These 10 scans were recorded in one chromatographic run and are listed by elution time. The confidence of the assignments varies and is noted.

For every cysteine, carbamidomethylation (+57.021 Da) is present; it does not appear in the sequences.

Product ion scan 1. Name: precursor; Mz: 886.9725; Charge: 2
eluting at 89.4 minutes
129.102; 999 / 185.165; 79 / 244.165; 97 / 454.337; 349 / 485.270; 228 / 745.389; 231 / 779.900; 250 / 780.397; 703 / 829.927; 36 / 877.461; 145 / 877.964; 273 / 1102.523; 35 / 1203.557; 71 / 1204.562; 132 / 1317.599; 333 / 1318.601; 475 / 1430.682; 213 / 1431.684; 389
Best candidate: LVKLNTNENPYGPSPK via the M+2 peak
Assignment confidence: 0.99
Bond coverage: 8 of 15
Source protein: Histidinol-phosphate aminotransferase (hisC, Q88P86)
Species: Pseudomonas putida
Order not fixed by the main ion series: L1-V2, N7-N9, P10-Y11, G12-S14, P15-K16
Peak assignments:
244.165 y2
485.270 y5
745.389 y7
1102.523 y10
1203.557 y11
1317.599 y12
1430.682 y13
779.900 y14++
454.337 b4
129.102 y1-H2O
185.165 a2
877.461 parent-NH3++
780.397 y14++ 13C
877.964 parent-NH3++ 13C
1204.562 y11 13C
1318.601 y12 13C
1431.684 y13 13C

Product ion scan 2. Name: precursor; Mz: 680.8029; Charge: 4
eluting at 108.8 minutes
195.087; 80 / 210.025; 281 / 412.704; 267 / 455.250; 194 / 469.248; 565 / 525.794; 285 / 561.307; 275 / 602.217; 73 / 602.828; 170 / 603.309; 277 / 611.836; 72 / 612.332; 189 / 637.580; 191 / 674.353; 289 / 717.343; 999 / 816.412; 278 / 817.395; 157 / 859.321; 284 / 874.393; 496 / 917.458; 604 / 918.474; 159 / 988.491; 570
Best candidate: GHEDYQEINGERHDFSDLTEAEK via the M+1 peak
Assignment confidence: 0.60
Peak assignments:
874.393 y15++
195.087 b2
602.217 b5
859.321 b7

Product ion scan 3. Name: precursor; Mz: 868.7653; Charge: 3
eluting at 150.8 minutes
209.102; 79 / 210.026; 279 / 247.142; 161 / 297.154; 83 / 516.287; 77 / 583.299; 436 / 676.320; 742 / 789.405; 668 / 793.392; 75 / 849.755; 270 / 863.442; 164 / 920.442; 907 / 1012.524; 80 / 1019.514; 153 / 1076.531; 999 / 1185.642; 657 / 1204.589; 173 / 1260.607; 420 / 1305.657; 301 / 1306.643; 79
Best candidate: HAGFAVTLSGAGTQTQGVMLCNQVR via the M+1 peak
Assignment confidence: 0.90
Bond coverage: 11 of 24
Source protein: mRNA interferase (chpB, Q88PS7)
Species: Pseudomonas putida
Order not fixed by the main ion series: H1-A2, G3-V6, T7-A11, G12-Q14, N22-R25
Peak assignments:
516.287 y4
676.320 y5
789.405 y6
920.442 y7
1019.514 y8
1076.531 y9
1204.589 y10
1305.657 y11
209.102 b2
583.299 b6
1012.524 b11

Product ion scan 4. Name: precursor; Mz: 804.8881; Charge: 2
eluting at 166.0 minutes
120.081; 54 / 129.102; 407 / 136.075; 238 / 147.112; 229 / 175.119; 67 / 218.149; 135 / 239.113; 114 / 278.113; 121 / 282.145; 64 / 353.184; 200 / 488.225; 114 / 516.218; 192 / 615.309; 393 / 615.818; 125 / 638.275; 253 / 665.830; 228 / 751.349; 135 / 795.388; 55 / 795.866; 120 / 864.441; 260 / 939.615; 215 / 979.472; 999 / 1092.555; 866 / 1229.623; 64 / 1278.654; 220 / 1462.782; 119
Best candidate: YNTHLDLINMMSR via the M+1 peak
Assignment confidence: 0.70
Other possibilities: YNTHIDLINMMSR via the M+1 peak (prob. 0.30)
Peak assignments, taking the likeliest candidate:
175.119 y1
638.275 y5
864.441 y7
979.472 y8
1092.555 y9
1229.623 y10
615.309 y10++
665.830 y11++
278.113 b2
516.218 b4
488.225 a4
795.388 parent-H2O++
795.866 parent-NH3++
239.113 int(TH)
136.075 imm. Y

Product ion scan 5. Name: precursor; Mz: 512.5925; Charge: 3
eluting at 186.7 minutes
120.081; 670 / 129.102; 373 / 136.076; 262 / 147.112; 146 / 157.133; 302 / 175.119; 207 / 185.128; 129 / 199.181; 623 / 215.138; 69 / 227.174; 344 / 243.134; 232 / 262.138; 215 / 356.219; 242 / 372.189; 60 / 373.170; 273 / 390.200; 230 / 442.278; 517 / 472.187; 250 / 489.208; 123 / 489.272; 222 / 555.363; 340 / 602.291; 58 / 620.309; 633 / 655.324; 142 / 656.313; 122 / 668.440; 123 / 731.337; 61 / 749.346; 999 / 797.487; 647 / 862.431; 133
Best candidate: QTGMALAIEMVQDK via the M+1 peak
Assignment confidence: 0.99
Bond coverage: 9 of 13
Source protein: Adenosylmethionine-8-amino-7-oxononanoate aminotransferase (bioA, Q88D44)
Species: Pseudomonas putida
Order not fixed by the main ion series: Q1-A5
Peak assignments:
147.112 y1
262.138 y2
390.200 y3
489.272 y4
620.309 y5
749.346 y6
862.431 y7
489.208 b5
602.291 b6
129.102 y1-H2O
372.189 y3-H2O
373.170 y3-NH3
731.337 y6-H2O
472.187 b5-NH3
655.324 b7-H2O
656.313 b7-NH3
157.133 int(AL-CO)
185.128 int(AL)
215.138 int(IE-CO)
243.134 int(IE)

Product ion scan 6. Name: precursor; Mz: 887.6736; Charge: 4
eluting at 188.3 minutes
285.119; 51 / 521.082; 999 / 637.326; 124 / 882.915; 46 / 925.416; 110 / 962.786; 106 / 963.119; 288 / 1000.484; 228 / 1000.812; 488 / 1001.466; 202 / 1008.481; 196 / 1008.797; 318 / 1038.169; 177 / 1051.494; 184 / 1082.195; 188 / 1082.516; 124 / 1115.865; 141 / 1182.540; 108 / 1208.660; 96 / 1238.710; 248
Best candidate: NSTMIIISHDRHFLNSVCTHMADLDYGELR via the M+2 peak
Assignment confidence: 0.45
Other possibilities: NSTM(+15.99)VIISHDRHFLNSVCTHMADLDYGELR (prob. 0.15)
Peak assignments, taking the likeliest candidate:
637.326 y5
1051.494 y9
1182.540 y10
962.786 y24+++
1000.484 y25+++
1038.169 y26+++
285.119 b3-H2O
882.915 parent-NH3++++
963.119 y24+++ 13C
1000.812 y25+++ 13C

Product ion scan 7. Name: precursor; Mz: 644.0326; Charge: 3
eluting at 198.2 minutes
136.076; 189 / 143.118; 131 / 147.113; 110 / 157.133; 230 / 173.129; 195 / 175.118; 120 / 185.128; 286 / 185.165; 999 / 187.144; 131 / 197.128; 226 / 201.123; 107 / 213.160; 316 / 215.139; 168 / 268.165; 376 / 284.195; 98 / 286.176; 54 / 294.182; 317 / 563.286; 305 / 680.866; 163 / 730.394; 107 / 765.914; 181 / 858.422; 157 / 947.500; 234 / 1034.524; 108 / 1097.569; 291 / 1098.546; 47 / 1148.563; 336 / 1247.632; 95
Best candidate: LTALAVLVNSPFEAERAK via the M+1 peak
Assignment confidence: 0.99
Bond coverage: 10 of 17
Source protein: Aminopeptidase N (pepN, Q88LB8)
Species: Pseudomonas putida
Order not fixed by the main ion series: L1-T2, P11-A17
Peak assignments:
147.113 y1
947.500 y8
1034.524 y9
1148.563 y10
1247.632 y11
680.866 y12++
730.394 y13++
765.914 y14++
215.139 b2
286.176 b3
201.123 y2-NH3
197.128 b2-H2O
268.165 b3-H2O
187.144 a2
284.195 int(LAV)

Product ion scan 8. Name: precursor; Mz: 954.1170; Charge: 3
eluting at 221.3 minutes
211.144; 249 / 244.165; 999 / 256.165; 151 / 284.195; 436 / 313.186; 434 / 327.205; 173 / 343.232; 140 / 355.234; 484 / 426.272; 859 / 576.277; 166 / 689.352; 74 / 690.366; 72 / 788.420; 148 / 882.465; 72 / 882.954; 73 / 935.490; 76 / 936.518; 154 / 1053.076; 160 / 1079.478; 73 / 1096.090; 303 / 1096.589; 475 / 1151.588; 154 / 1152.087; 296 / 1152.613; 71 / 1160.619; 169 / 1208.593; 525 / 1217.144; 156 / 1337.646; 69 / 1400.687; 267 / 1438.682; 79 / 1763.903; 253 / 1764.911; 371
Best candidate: EQEVYMGEIPLMTEN(+0.98)GTFVINGTER via the M+2 peak
Assignment confidence: 0.85
Bond coverage: 8 of 24
Source protein: DNA-directed RNA polymerase subunit beta (rpoB, Q88QP2)
Species: Pseudomonas putida
Order not fixed by the main ion series: E1-I9, P10-M12, N15-T17, N21-R25
Peak assignments:
576.277 y5
689.352 y6
788.420 y7
935.490 y8
1208.593 y11
1337.646 y12
1438.682 y13
1079.478 b9

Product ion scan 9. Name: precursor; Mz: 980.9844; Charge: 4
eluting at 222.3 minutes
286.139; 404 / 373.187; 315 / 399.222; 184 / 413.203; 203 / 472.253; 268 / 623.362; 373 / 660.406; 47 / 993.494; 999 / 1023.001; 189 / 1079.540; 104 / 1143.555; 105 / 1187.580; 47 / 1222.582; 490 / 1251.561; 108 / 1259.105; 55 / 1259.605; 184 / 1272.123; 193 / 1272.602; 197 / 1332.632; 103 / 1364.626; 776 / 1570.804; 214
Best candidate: GGEEIEELAEHGIPFQVVPGITAASGCSAYGGIPLTHR via the M+1 peak
Assignment confidence: 0.50
Other possibilities: GGEEIEELAEHGIPFQ(+0.98)VVPGITAASGCSAYGGIPLTHR (prob. 0.10)
Peak assignments, taking the likeliest candidate:
623.362 y5
993.494 y20++
1251.561 b12
1364.626 b13
1187.580 b23++
1143.555 b22-NH3++
373.187 int(PFQ)
472.253 int(PFQV)

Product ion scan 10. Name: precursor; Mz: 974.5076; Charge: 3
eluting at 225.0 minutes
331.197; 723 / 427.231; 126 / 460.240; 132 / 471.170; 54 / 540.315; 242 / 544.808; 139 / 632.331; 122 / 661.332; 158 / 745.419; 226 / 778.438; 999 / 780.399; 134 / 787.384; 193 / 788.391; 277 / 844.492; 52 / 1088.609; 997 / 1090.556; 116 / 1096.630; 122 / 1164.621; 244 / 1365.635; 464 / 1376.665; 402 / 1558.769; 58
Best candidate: LKVYFEALEAPTPDEEPFVLDTLQR via the M+1 peak
Assignment confidence: 0.90
Bond coverage: 6 of 24
Source protein: RecBCD enzyme subunit RecC (recC, Q88DZ4)
Species: Pseudomonas putida
Order not fixed by the main ion series: L1-A10, P11-T12, P13-E16, P17-F18, D21-R25
Peak assignments:
632.331 y5
745.419 y6
844.492 y7
1088.609 y9
544.808 y9++
1558.769 y13
1164.621 b10
471.170 int(PDEE)

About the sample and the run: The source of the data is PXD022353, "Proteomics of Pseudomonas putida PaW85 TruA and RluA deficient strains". Species sampled: Pseudomonas putida KT2440. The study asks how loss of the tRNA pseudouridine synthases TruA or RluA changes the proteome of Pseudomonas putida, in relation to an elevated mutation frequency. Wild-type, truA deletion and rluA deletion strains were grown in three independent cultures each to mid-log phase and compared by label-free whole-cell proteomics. Recorded for this sample: strain: PaW85 (KT2440 isogenic); material: whole cells; genotype: truA deletion; medium: M9 glucose + casamino acids; time: mid-log phase. Digestion protease: trypsin. The instrument used was LTQ Orbitrap XL.